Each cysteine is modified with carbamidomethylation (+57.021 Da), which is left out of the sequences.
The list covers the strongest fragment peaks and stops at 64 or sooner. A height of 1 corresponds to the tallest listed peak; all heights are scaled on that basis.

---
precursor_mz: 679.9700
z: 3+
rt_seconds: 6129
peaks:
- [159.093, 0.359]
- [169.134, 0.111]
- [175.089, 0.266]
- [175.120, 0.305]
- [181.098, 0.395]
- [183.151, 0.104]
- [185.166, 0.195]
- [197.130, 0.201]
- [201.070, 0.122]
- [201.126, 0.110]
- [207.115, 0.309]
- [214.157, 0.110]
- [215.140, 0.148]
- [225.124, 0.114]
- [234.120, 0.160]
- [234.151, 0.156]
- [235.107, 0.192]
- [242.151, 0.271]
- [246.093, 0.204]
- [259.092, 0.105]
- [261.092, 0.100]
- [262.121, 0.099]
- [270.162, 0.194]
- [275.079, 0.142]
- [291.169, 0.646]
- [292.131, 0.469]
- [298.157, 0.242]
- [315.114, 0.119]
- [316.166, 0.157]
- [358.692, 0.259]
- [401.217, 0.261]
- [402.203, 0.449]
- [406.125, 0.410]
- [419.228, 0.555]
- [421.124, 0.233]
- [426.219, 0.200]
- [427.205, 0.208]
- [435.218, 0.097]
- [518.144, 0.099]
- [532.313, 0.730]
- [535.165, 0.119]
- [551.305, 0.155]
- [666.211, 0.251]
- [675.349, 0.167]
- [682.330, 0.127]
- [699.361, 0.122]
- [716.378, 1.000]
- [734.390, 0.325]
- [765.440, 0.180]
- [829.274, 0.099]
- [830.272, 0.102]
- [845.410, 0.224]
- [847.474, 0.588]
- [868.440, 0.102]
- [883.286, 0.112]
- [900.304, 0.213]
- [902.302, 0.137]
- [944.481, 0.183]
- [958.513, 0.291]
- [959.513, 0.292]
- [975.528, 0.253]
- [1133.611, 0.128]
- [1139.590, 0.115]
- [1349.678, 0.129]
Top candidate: MNCMEYAYQLW(+15.99)LQGSK
Confidence in the match: 0.90
Molecular formula: C89H132N22O27S3 | Bond coverage: 11 of 15 | Observed mass: 2036.888 Da | Order not shown by the fragments: M1-N2, M4-E5, G14-K16
Assigned peaks: {"imm(W)": 159.093, "internal YA-28": 207.115, "internal QL-28": 214.157, "internal YA": 235.107, "internal QL": 242.151, "b2": 246.093, "internal ME": 261.092, "y3": 291.169, "internal YQ": 292.131, "internal LW(+15.99)": 316.166, "y6-18^2": 358.692, "y4-18": 401.217, "y4-17": 402.203, "b3": 406.125, "y4": 419.228, "internal CME": 421.124, "y5": 532.313, "internal NCME": 535.165, "b5": 666.211, "y6-18": 716.378, "y6": 734.390, "b6": 829.274, "b6 M+1": 830.272, "y7": 847.474, "b7-17": 883.286, "b7": 900.304, "y8-17": 958.513, "y8-17 M+1": 959.513, "y8": 975.528}

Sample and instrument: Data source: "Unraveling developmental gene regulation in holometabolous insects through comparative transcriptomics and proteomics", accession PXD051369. The sample was taken from Bombyx mori. Conditions of this sample: material: whole animal; time: egg, freshly laid (white); stage: egg. Protease used: trypsin. Acquired on Orbitrap Exploris 480 with HCD.